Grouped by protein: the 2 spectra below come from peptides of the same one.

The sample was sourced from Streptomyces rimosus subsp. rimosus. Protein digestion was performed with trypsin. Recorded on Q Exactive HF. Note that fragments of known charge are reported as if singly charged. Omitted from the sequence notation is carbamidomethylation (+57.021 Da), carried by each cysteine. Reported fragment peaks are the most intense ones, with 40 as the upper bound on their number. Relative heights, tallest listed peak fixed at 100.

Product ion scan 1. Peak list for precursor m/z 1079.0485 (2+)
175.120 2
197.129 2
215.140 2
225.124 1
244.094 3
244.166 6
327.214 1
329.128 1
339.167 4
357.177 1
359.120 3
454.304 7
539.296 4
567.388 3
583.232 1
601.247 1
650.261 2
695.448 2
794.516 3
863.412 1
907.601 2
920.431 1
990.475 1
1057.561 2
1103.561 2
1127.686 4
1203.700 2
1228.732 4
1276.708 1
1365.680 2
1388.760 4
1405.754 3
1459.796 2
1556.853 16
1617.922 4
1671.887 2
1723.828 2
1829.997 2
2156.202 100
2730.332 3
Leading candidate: ELNEDPACTGYIVQLPLPK, probability 99%
Interpreted peaks: 244.166 y2; 454.304 y4; 567.388 y5; 695.448 y6; 794.516 y7; 907.601 y8; 1127.686 y10; 1228.732 y11; 1388.760 y12; 1459.796 y13; 1556.853 y14; 1671.887 y15; 357.177 b3; 601.247 b5; 225.124 b2-H2O; 339.167 b3-H2O; 583.232 b5-H2O; 215.140 a2; 329.128 internal PAC; 359.120 internal NED; 650.261 internal PACTGY

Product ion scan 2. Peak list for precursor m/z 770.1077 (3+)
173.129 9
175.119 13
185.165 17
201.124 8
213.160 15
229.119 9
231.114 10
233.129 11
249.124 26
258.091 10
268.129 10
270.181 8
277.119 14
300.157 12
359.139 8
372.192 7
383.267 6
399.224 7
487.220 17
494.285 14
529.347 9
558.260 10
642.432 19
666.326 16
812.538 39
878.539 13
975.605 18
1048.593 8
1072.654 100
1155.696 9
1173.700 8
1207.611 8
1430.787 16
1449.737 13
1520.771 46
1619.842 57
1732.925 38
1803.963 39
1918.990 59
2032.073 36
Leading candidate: LVLGVEGPLPCTPYGIIQLLR, probability 99%
Interpreted peaks: 175.119 y1; 529.347 y4; 642.432 y5; 812.538 y7; 1072.654 y9; 1173.700 y10; 1430.787 y12; 1048.593 y19^2+; 213.160 b2; 383.267 b4; 878.539 b9; 1155.696 y10-H2O; 185.165 a2; 270.181 internal VLG; 359.139 internal PCT; 399.224 internal LGVE; 666.326 internal PLPCTP

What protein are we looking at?
Bifunctional protein FolD (folD, A0ABY3YZT5).

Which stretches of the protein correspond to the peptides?
ELNEDPACTGYIVQLPLPK (84-102), LVLGVEGPLPCTPYGIIQLLR (130-150).

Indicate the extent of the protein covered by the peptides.
The peptides cover 40 of the 284 residues, i.e. 14%.